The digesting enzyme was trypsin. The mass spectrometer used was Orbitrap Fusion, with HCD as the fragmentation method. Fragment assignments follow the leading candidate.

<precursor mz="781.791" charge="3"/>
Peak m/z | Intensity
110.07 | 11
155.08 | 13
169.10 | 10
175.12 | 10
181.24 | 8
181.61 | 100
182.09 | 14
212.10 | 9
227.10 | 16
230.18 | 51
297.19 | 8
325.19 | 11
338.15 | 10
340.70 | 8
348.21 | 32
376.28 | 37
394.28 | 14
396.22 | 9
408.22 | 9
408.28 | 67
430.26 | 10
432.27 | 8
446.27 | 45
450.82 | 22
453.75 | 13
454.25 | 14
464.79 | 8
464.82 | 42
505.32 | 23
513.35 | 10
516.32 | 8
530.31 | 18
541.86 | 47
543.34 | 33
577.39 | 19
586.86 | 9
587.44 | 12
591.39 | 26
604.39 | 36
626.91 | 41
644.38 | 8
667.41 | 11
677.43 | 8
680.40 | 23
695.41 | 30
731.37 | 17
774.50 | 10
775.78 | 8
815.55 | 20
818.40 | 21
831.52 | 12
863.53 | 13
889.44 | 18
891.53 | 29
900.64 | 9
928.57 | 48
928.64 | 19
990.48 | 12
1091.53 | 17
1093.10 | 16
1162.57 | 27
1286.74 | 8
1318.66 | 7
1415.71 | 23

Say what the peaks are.
175.12 is y1 +R; 731.37 is y7; 818.40 is y8 +S; 889.44 is y9 +A; 990.48 is y10 +T; 1091.53 is y11 +T; 1162.57 is y12 +A; 1318.66 is y14 +GV; 1415.71 is y15 +P; 815.55 is b3 +(tmt)-K(tmt)VE; 408.28 is b3++; 928.64 is b4 +I; 464.82 is b4++; 513.35 is b5++ +P; 541.86 is b6++ +G; 591.39 is b7++ +V; 626.91 is b8++ +A; 677.43 is b9++ +T; 775.78 is p-H2O+++; 325.19 is int PGVA

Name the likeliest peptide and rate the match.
{"(tmt)-K(tmt)VEIPGVATTASPSSEVGR": "99%"}

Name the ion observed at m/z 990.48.
That peak, m/z 990.48, is y10: the last 10 residues (TASPSSEVGR), charge 1+.

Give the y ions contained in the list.
y1, y7, y8, y9, y10, y11, y12, y14 and y15.

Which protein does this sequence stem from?
Protein YdgH (ydgH, P76177), residues 208 to 226.